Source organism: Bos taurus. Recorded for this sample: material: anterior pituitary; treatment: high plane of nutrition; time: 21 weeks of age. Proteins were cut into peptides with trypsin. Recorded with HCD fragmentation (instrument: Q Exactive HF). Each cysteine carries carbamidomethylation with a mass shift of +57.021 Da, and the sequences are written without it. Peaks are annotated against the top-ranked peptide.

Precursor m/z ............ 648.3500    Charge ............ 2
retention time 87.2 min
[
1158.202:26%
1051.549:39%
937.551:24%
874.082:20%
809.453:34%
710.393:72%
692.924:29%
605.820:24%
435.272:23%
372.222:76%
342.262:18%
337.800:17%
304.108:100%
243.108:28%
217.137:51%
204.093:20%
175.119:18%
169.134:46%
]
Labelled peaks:
175.12 y1
435.27 y3
710.39 y5
809.45 y6
1051.55 y8
217.14 a2
Putative peptide: IMNQVFQFLR (confident)
Mods: none
Molecular formula: C60H94N16O14S
Monoisotopic mass: 1294.6856 Da
Explained intensity: 36%
Cleavages seen: 5 of 9
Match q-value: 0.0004